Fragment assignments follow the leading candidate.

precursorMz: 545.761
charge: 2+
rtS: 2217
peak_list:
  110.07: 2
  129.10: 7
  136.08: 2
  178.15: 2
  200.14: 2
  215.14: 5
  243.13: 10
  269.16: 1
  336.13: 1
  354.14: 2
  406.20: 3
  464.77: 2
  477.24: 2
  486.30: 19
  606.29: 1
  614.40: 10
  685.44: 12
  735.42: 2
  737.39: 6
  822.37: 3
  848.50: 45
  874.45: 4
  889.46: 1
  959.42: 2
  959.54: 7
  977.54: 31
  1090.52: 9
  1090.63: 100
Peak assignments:
| m/z | ion |
|---|---|
| 269.16 | y2 +HI |
| 737.39 | y6 |
| 874.45 | y7 +H |
| 354.14 | b3 +SEH |
| 822.37 | b7 |
| 959.42 | b8 +H |
| 336.13 | b3-H2O |
| 1090.52 | precursor |
| 110.07 | H immonium |
Sequence: SEHPELEHI
Assignment confidence: 0.90
Calculated mass: 1089.5091 Da
Share of listed intensity explained: 10%
Backbone bonds with an ion: 4 of 8
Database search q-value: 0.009
Protein's organism: Homo sapiens
Order taken from the database: S1-E2, P4-E7
Likely also present: IEYAKPTRL (2+), giving b2 243.13, b3 406.20, b4 477.24, y4 486.30, y5 614.40, y6 685.44, y7 848.50, b8 959.54, y8 977.54

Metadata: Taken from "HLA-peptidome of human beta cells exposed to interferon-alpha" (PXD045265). The sample was prepared from Homo sapiens. Recorded for this sample: strain: ECN90 beta-cell line; material: pancreatic beta cells; treatment: interferon-alpha; fraction: odd HPLC fractions pool. The peptides were not produced by a protease digestion step. The experiment used Q Exactive HF as its mass spectrometer.